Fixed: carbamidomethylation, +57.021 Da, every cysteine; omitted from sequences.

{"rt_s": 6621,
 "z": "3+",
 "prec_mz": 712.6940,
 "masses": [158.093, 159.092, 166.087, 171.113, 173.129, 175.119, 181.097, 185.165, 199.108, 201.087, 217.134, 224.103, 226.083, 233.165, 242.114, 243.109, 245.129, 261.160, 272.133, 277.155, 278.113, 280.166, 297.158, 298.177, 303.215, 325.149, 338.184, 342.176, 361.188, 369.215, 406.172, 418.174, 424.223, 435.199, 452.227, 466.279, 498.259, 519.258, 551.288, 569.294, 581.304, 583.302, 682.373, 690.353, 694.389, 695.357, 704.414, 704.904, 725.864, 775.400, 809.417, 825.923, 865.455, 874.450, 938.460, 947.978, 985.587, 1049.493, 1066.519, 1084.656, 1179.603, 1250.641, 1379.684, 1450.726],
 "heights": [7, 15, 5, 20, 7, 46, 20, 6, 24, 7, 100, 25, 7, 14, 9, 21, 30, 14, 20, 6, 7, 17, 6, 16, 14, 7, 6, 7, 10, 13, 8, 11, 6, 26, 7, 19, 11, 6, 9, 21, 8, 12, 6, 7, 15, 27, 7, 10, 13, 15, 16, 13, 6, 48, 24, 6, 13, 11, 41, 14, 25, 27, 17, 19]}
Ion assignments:
- y1 +R, 175.119
- y2 +Y, 338.184
- y3 +K, 466.279
- y4 +D, 581.304
- y5 +L, 694.389
- y6 +D, 809.417
- y7 +E, 938.460
- y8 +Q, 1066.519
- y9 +I, 1179.603
- y10 +A, 1250.641
- y11 +E, 1379.684
- y12 +A, 1450.726
- y12(2+), 725.864
- y13(2+) +V, 775.400
- y14(2+) +T, 825.923
- y15(2+) +P, 874.450
- y16(2+) +F, 947.978
- b3 +GSP, 242.114
- y1-NH3, 158.093
- y8-NH3, 1049.493
- b3-H2O, 224.103
- int. VA, 171.113
- int. PT-H2O, 181.097
- int. PT, 199.108
- int. AE, 201.087
- int. PF-CO, 217.134
- int. PF, 245.129
- int. PTV-H2O, 280.166
- int. PTV, 298.177
- int. PTVA, 369.215
- int. PTVAE, 498.259
- int. PTVAEA, 569.294
Sequence: GSPFPTVAEAIQEDLDKYR, high, 99%
Modified residues: none
Monoisotopic mass: 2135.0535 Da
Mass error: +3.1 ppm
Explained intensity: 67%
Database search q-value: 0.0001
Protein match: Protein sly1 homolog (A0A8R2AJ49)
Residues: 315-333
Protein's organism: Bombyx mori
Measured neutral mass: 2135.060 Da
Residues whose order the peaks leave open: G1-P3

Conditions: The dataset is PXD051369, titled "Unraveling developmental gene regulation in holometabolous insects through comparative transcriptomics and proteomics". Sample source (organism): Bombyx mori. Conditions of this sample: material: whole animal; time: egg, freshly laid (white); stage: egg. Digestion of the proteins employed trypsin. Setup: Orbitrap Exploris 480, HCD.